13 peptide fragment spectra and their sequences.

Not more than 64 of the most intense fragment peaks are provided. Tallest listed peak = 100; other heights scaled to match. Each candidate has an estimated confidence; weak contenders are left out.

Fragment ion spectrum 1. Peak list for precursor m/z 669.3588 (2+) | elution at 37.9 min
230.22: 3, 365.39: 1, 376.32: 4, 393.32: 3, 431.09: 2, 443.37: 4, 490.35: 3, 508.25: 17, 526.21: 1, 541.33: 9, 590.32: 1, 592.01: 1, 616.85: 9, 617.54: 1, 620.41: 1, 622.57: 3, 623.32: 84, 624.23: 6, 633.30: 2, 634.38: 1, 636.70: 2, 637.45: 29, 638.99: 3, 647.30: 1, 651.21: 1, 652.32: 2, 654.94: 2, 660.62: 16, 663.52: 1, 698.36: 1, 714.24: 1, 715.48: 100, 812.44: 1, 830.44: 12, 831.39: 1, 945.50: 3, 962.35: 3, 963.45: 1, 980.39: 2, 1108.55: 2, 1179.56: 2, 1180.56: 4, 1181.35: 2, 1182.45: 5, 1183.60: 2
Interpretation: [TMT6plex]-YDDPQNK[TMT6plex] [very high]
Formula: C53[13C]8H94N12[15N]2O19 | Calculated monoisotopic mass: 1336.7029 Da
Marked peaks: 376.32 [y1], 715.48 [y4], 830.44 [y5], 393.32 [b1], 508.25 [b2], 623.32 [b3], 962.35 [b6], 660.62 [prec-H2O++], 624.23 [b3 iso1], 963.45 [b6 iso1]

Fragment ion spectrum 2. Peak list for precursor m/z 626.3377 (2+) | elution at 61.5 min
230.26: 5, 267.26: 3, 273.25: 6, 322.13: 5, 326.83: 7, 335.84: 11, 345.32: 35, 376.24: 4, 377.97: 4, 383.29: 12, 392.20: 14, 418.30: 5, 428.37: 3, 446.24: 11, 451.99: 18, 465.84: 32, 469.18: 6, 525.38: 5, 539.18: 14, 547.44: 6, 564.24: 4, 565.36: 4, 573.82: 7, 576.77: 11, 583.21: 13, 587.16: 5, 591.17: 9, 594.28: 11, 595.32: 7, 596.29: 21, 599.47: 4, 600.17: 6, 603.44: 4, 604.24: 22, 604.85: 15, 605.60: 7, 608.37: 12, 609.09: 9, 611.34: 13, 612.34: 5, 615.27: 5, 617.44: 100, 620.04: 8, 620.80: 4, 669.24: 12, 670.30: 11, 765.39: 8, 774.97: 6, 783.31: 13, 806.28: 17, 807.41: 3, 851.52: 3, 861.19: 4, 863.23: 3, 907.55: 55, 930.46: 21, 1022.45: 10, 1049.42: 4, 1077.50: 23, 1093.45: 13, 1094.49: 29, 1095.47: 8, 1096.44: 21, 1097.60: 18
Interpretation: [TMT6plex]-DTHSLFFR [very high]
Formula: C55[13C]4H87N14[15N]O15 | Calculated monoisotopic mass: 1250.6611 Da
Marked peaks: 322.13 [y2], 469.18 [y3], 669.24 [y5], 806.28 [y6], 907.55 [y7], 345.32 [b1], 446.24 [b2], 583.21 [b3], 783.31 [b5], 392.20 [b5++], 930.46 [b6], 465.84 [b6++], 1077.50 [b7], 539.18 [b7++], 564.24 [y4-H2O], 428.37 [b2-H2O], 765.39 [b5-H2O], 418.30 [a2], 617.44 [prec-H2O++], 807.41 [y6 iso1]

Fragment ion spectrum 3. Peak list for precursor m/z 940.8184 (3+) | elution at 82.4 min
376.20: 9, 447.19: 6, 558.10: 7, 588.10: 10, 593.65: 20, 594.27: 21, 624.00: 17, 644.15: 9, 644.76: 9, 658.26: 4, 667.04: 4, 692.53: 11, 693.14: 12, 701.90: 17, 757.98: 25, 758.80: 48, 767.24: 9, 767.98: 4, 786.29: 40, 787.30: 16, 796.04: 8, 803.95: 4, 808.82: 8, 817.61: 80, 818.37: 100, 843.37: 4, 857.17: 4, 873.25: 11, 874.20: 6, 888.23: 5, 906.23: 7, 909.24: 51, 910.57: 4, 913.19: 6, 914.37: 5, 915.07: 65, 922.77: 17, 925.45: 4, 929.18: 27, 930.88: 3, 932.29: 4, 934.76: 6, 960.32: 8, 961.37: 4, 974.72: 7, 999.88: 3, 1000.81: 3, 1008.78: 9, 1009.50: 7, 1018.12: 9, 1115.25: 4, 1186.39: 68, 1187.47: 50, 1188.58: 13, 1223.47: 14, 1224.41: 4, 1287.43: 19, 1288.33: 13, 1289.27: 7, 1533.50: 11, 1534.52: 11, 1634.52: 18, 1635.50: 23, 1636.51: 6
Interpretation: [TMT6plex]-MQVPTAEEMSSLTPESSPELAK[TMT6plex] [high]
Formula: C115[13C]8H204N26[15N]2O42S2 | Calculated monoisotopic mass: 2819.4338 Da
Marked peaks: 376.20 [y1], 447.19 [y2], 786.29 [y5], 873.25 [y6], 960.32 [y7], 1186.39 [y9], 593.65 [y9++], 1287.43 [y10], 644.15 [y10++], 588.10 [b3], 1115.25 [b8], 1533.50 [b12], 767.24 [b12++], 1634.52 [b13], 818.37 [b13++], 930.88 [b15++], 974.72 [b16++], 1223.47 [b21++], 808.82 [b13-H2O++], 909.24 [y15-H2O++ or y15-NH3++], 1008.78 [b17-H2O++ or y17-H2O++], 1018.12 [y17++ or b17++], 934.76 [prec-H2O+++], 787.30 [y5 iso1], 874.20 [y6 iso1], 961.37 [y7 iso1], 1288.33 [y10 iso1], 1534.52 [b12 iso1]

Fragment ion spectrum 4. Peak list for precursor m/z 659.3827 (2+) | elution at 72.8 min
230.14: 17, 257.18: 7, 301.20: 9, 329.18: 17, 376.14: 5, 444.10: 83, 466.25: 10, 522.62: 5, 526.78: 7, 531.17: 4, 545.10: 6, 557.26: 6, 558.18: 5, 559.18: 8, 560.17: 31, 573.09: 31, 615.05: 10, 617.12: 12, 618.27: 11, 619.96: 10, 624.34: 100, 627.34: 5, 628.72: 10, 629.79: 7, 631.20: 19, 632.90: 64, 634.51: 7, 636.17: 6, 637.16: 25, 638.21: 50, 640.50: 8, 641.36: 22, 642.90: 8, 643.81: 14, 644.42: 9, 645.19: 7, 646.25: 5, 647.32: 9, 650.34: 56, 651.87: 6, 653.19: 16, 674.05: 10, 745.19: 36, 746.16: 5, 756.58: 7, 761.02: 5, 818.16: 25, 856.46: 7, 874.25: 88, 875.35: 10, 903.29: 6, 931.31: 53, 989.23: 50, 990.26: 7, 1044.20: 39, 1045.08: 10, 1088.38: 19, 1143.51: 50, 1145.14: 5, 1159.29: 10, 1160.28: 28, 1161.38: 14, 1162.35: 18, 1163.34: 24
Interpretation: [TMT6plex]-VDETSGLIVR [very high]
Formula: C54[13C]4H101N14[15N]O19 | Calculated monoisotopic mass: 1316.7503 Da
Marked peaks: 557.26 [y5], 745.19 [y7], 874.25 [y8], 989.23 [y9], 444.10 [b2], 573.09 [b3], 674.05 [b4], 818.16 [b6], 931.31 [b7], 1143.51 [b9], 545.10 [a3], 903.29 [a7], 650.34 [prec-H2O++], 746.16 [y7 iso1], 875.35 [y8 iso1], 990.26 [y9 iso1]

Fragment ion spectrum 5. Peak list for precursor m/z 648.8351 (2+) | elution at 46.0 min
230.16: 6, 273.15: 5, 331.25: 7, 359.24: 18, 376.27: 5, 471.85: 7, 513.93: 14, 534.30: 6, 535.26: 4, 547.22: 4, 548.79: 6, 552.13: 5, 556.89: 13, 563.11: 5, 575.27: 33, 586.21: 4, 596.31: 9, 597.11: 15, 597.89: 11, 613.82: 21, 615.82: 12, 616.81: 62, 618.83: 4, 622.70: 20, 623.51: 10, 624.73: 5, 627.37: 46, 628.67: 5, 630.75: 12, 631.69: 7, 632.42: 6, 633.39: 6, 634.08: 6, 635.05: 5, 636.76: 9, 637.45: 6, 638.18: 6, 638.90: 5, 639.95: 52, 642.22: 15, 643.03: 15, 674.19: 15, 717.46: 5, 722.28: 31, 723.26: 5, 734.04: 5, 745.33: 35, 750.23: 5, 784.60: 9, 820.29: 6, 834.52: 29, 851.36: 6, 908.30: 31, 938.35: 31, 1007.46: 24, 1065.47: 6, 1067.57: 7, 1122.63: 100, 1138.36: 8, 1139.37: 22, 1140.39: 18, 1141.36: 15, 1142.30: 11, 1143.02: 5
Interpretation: [TMT6plex]-ESEVAYVDR [very high]
Formula: C53[13C]4H90N13[15N]O20 | Calculated monoisotopic mass: 1295.6560 Da
Marked peaks: 552.13 [y4], 722.28 [y6], 851.36 [y7], 938.35 [y8], 359.24 [b1], 575.27 [b3], 674.19 [b4], 745.33 [b5], 908.30 [b6], 1007.46 [b7], 1122.63 [b8], 273.15 [y2-NH3], 534.30 [y4-H2O], 331.25 [a1], 547.22 [a3], 639.95 [prec-H2O++], 723.26 [y6 iso1]

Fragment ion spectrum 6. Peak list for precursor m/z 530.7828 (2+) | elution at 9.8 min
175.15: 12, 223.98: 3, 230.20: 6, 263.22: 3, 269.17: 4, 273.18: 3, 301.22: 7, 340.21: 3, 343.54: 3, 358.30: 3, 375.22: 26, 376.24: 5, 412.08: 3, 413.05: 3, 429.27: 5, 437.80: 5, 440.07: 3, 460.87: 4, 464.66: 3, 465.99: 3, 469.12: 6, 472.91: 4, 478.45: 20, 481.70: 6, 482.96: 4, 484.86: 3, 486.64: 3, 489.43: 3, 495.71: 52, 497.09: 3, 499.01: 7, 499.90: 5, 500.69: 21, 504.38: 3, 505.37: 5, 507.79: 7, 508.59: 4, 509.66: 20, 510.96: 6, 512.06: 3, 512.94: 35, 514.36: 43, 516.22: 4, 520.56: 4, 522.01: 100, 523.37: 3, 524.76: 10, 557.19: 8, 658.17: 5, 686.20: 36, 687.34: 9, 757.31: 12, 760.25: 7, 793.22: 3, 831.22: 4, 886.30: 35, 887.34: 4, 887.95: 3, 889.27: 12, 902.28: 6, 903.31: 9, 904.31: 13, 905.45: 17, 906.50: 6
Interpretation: [TMT6plex]-AQQEAER [high]
Formula: C40[13C]4H74N13[15N]O16 | Calculated monoisotopic mass: 1059.5512 Da
Marked peaks: 175.15 [y1], 375.22 [y3], 760.25 [y6], 301.22 [b1], 429.27 [b2], 557.19 [b3], 686.20 [b4], 757.31 [b5], 886.30 [b6], 412.08 [b2-NH3], 273.18 [a1], 522.01 [prec-H2O++], 376.24 [y3 iso1], 687.34 [b4 iso1], 887.34 [b6 iso1]

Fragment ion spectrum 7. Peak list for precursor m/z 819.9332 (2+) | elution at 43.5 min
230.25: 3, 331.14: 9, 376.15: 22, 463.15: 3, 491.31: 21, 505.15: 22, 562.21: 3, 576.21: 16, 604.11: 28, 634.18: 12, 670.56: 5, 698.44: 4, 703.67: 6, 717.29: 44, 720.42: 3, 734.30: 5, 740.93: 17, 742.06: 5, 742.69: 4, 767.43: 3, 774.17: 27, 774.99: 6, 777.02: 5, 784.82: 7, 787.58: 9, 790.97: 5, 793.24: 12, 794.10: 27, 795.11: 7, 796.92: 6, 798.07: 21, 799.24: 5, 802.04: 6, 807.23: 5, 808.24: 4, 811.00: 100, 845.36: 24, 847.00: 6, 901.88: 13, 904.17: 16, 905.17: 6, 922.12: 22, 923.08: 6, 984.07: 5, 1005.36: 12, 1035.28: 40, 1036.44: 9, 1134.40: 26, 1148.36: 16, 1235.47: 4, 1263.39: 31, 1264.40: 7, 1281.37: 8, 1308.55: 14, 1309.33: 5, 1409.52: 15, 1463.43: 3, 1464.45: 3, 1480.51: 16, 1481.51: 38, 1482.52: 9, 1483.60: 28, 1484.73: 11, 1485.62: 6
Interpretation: [TMT6plex]-TC[Carbamidomethyl]ILQC[Carbamidomethyl]EEK[TMT6plex] [very high]
Formula: C63[13C]8H121N15[15N]2O22S2 | Calculated monoisotopic mass: 1637.8523 Da
Marked peaks: 376.15 [y1], 505.15 [y2], 634.18 [y3], 794.10 [y4], 922.12 [y5], 1035.28 [y6], 1148.36 [y7], 1308.55 [y8], 331.14 [b1], 491.31 [b2], 604.11 [b3], 717.29 [b4], 845.36 [b5], 1005.36 [b6], 1134.40 [b7], 1263.39 [b8], 904.17 [y5-H2O], 463.15 [a2], 576.21 [a3], 1235.47 [a8], 811.00 [prec-H2O++], 795.11 [y4 iso1], 923.08 [y5 iso1], 1036.44 [y6 iso1], 1264.40 [b8 iso1]

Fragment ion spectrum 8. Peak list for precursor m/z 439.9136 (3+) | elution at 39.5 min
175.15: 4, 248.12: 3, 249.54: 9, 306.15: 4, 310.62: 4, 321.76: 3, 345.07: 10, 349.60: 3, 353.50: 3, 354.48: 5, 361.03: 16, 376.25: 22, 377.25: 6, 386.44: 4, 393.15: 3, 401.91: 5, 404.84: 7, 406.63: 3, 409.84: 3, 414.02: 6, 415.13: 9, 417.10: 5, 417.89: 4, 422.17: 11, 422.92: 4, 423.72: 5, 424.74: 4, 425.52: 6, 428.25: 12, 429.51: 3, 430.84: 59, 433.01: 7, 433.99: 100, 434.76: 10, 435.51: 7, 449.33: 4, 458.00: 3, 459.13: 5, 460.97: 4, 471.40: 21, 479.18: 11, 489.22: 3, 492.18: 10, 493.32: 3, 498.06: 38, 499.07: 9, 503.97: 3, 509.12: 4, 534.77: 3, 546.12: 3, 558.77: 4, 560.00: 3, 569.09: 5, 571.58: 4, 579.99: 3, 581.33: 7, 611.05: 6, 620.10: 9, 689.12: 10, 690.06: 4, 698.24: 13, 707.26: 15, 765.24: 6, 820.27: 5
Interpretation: [TMT6plex]-YVQSIHWR [very high]
Formula: C59[13C]4H93N16[15N]O14 | Calculated monoisotopic mass: 1316.7192 Da
Marked peaks: 361.03 [y2], 498.06 [y3], 249.54 [y3++], 306.15 [y4++], 698.24 [y5], 349.60 [y5++], 393.15 [b1], 492.18 [b2], 620.10 [b3], 707.26 [b4], 820.27 [b5], 479.18 [b6++], 345.07 [b4-H2O++], 433.99 [prec-H2O+++], 493.32 [b2 iso1], 499.07 [y3 iso1]

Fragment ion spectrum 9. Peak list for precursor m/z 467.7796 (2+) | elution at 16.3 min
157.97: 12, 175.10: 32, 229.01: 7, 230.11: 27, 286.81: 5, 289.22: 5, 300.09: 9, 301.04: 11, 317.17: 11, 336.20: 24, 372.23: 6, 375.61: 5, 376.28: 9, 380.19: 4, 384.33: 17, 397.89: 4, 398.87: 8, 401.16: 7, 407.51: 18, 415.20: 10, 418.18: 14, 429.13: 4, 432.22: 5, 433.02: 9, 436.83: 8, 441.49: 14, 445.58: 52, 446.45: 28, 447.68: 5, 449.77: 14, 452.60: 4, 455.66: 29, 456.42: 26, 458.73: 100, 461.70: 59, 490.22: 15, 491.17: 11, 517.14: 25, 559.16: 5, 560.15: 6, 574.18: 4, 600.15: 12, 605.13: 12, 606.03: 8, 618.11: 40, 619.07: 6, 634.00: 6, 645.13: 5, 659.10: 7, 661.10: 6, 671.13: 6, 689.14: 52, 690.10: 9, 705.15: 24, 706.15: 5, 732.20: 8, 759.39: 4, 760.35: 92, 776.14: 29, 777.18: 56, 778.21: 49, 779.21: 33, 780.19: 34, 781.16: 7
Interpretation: [TMT6plex]-STVTAAR [high] or [TMT6plex]-STAVATR [very low]
The evidence is split between these peptides.
Formula: C36[13C]4H72N11[15N]O13 | Calculated monoisotopic mass: 933.5446 Da
Marked peaks, taking the likeliest candidate: 175.10 [y1], 618.11 [y6], 689.14 [b5], 760.35 [b6], 157.97 [y1-NH3], 229.01 [y2-NH3], 300.09 [y3-NH3], 671.13 [b5-H2O], 317.17 [y3 or b1], 418.18 [b2 or y4], 517.14 [b3 or y5], 600.15 [b4-H2O or y6-H2O], 458.73 [prec-H2O++], 619.07 [y6 iso1], 690.10 [b5 iso1]

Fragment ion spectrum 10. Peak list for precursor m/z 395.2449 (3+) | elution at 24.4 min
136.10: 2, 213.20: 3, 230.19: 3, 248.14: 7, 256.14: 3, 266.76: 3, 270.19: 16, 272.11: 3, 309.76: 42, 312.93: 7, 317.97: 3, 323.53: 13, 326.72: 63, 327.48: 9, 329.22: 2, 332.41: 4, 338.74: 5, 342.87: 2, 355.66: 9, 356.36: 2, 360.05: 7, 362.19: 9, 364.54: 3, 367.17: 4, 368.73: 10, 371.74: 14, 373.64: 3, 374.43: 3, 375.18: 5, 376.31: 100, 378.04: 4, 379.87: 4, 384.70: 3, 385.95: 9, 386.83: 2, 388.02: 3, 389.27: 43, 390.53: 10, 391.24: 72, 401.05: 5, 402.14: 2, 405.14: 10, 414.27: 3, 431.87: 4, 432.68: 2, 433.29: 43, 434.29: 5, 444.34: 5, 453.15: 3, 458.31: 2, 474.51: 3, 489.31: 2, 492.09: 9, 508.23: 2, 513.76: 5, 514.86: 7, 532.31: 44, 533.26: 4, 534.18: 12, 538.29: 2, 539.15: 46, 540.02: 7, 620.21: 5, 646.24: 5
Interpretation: [TMT6plex]-GDHLVGK[TMT6plex] [high]
Formula: C47[13C]8H92N12[15N]2O14 | Calculated monoisotopic mass: 1182.7127 Da
Marked peaks: 433.29 [y2], 532.31 [y3], 323.53 [y4++], 539.15 [b3], 270.19 [b3++], 326.72 [b4++], 405.14 [b6++], 376.31 [y1 or b5++], 389.27 [prec-H2O+++], 434.29 [y2 iso1], 533.26 [y3 iso1], 540.02 [b3 iso1]

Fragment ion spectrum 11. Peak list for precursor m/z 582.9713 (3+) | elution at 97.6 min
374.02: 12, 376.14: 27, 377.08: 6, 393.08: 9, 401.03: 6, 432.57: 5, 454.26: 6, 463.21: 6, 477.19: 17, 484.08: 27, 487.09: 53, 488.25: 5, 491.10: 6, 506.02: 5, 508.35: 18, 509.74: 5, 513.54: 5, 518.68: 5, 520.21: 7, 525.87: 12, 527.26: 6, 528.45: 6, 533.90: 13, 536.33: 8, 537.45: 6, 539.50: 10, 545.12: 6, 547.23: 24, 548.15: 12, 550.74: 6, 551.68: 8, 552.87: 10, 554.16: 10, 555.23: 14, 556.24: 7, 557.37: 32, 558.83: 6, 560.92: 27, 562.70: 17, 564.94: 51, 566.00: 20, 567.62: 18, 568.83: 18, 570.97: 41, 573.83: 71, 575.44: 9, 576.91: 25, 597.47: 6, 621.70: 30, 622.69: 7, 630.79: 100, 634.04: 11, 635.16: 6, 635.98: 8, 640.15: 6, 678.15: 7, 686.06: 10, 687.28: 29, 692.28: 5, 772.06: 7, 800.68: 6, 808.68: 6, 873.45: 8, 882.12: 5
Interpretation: [Acetyl]-SDEIFSTTLAYTK[TMT6plex] [very high]
Formula: C76[13C]4H124N15[15N]O27 | Calculated monoisotopic mass: 1745.8926 Da
Marked peaks: 376.14 [y1], 477.19 [y2], 463.21 [y6++], 557.37 [y8++], 630.79 [y9++], 687.28 [y10++], 374.02 [b3], 487.09 [b4], 634.04 [b5], 518.68 [b9++], 554.16 [b10++], 635.98 [b11++], 576.91 [prec-H2O+++], 377.08 [y1 iso1], 488.25 [b4 iso1], 635.16 [b5 iso1]

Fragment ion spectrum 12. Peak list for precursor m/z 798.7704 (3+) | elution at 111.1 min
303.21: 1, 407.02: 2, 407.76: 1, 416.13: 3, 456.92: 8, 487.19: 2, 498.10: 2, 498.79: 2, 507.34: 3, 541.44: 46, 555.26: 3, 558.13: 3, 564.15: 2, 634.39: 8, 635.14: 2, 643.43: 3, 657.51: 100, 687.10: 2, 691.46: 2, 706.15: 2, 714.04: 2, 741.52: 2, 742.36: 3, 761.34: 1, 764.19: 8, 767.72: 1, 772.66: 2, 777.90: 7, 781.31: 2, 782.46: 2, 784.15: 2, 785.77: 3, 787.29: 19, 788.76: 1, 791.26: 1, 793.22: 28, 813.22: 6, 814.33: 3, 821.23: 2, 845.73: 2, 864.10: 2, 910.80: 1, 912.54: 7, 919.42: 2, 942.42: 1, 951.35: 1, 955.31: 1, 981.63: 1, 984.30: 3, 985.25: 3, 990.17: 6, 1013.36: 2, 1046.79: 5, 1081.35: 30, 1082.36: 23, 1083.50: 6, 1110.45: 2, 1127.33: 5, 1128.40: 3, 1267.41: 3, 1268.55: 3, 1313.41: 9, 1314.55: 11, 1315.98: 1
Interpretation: [TMT6plex]-GEQLGVVTNWPPSLEAALQR [very high]
Formula: C104[13C]4H173N28[15N]O32 | Calculated monoisotopic mass: 2393.2906 Da
Marked peaks: 558.13 [y5], 984.30 [y9], 1081.35 [y10], 541.44 [y10++], 1267.41 [y11], 634.39 [y11++], 691.46 [y12++], 714.04 [b5], 813.22 [b6], 456.92 [b7++], 1127.33 [b9], 1313.41 [b10], 657.51 [b10++], 814.33 [b6 iso1], 1082.36 [y10 iso1], 1128.40 [b9 iso1]

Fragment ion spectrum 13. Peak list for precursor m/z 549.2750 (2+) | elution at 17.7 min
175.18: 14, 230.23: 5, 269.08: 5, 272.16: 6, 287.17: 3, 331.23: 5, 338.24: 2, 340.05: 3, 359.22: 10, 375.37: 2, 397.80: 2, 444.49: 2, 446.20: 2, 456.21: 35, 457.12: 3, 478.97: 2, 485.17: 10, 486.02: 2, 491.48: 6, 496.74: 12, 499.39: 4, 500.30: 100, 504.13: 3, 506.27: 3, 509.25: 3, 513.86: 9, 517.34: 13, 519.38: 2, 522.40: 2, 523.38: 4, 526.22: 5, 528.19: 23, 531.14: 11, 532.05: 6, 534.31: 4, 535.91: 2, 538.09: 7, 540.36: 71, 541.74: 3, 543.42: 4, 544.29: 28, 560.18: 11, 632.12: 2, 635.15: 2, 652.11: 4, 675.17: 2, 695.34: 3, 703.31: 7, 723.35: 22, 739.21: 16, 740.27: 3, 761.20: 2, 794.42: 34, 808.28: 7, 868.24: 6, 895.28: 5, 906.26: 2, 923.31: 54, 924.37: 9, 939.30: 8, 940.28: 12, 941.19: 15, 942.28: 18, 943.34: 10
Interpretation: [TMT6plex]-ESNYAER [very high]
Formula: C43[13C]4H73N12[15N]O17 | Calculated monoisotopic mass: 1096.5352 Da
Marked peaks: 175.18 [y1], 375.37 [y3], 739.21 [y6], 359.22 [b1], 446.20 [b2], 560.18 [b3], 723.35 [b4], 794.42 [b5], 923.31 [b6], 287.17 [y2-NH3], 543.42 [b3-NH3], 331.23 [a1], 695.34 [a4], 540.36 [prec-H2O++], 740.27 [y6 iso1], 924.37 [b6 iso1]

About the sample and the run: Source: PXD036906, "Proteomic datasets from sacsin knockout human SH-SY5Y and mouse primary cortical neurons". The sample derives from Mus musculus. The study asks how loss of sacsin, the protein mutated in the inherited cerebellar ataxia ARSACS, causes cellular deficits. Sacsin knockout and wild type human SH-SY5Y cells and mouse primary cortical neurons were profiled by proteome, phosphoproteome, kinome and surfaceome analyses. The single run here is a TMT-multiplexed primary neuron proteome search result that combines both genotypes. The protein sample was treated with trypsin for digestion. Fragmentation by CID. Fragment tolerance: 0.5 m/z.